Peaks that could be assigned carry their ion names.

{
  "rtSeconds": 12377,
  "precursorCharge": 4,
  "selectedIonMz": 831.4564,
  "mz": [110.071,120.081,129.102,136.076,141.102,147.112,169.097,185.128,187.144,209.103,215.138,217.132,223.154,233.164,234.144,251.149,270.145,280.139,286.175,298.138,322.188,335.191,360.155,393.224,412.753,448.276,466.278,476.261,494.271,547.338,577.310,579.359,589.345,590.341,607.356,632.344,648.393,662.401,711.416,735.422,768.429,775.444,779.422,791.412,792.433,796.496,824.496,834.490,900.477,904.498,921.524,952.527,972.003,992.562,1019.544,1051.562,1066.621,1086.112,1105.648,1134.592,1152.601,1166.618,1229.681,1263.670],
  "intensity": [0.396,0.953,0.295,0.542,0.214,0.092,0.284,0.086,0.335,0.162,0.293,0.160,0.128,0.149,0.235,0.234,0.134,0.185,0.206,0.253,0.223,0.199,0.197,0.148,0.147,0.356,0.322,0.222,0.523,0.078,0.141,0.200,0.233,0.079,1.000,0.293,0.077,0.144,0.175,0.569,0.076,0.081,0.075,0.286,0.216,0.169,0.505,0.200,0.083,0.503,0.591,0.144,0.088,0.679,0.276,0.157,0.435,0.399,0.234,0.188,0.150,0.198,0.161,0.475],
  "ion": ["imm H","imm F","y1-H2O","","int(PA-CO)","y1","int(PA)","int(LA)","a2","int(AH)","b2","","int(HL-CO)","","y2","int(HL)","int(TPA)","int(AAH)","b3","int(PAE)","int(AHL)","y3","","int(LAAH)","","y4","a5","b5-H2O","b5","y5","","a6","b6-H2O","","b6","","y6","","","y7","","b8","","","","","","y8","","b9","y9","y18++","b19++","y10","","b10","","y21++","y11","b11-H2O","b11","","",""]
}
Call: TLAAHLPAEFTPAVHASLDKFLASVSTVLTSK
Reliability: 0.99
Backbone bonds with an ion: 21 of 31; Protein: Hemoglobin subunit alpha (HBA1, P69905); Protein positions: 109-140; Species: Homo sapiens; Residues whose order the peaks leave open: T1-L2, A4-H5, P7-A8, P12-V14, H15-D19, K20-F21

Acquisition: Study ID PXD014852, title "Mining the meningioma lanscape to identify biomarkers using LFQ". Species of origin: Homo sapiens. Sample conditions: material: brain tumor tissue; clinical group: meningioma. Digestion was done with trypsin. Instrument and fragmentation method: Q Exactive, HCD.